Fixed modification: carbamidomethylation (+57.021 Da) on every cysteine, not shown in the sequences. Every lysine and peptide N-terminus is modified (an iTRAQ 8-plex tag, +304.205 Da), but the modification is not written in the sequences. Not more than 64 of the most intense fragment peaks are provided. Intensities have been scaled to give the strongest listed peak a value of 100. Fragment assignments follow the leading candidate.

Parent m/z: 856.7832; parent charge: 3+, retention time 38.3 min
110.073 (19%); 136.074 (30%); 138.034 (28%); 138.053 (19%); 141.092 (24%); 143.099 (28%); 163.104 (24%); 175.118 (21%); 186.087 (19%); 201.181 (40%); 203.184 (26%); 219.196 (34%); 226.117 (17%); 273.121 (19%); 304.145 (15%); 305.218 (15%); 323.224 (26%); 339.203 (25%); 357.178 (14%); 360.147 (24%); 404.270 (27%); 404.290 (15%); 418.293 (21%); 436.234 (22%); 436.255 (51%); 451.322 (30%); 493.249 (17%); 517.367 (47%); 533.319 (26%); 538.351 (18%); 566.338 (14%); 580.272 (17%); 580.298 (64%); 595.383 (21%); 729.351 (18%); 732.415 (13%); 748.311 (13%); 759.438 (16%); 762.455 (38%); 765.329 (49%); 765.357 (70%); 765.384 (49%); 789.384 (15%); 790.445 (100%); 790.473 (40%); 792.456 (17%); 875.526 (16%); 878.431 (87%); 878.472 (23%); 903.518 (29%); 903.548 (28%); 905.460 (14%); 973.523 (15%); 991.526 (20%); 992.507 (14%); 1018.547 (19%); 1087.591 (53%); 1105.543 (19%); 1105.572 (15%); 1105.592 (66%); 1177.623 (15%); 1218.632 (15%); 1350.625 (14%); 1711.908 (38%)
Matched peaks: 175.118 (y1), 580.272 (y6), 765.357 (y8), 878.431 (y9), 991.526 (y10), 1105.572 (y11), 436.255 (b1), 580.298 (b3), 790.445 (b5), 903.518 (b6), 1018.547 (b7), 1105.592 (b8), 748.311 (y8-NH3), 973.523 (y10-H2O), 1087.591 (b8-H2O), 762.455 (a5), 273.121 (SAN internal)
Plausible peptides:
1) MSGPILN[+0.9840]SLSSANILGQSSGSSR, 0.98
Modifications: deamidation on N7 | Elemental formula: C99[13C]7H182N31[15N]O39S | Theoretical neutral mass: 2567.3168 Da | Precursor mass error: +4.3 ppm | Matched intensity: 39% | Neutral mass: 2567.328 Da

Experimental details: The sample derives from Arachis hypogaea. Enzymatic digestion was performed using trypsin. Instrument for these spectra: TripleTOF 5600.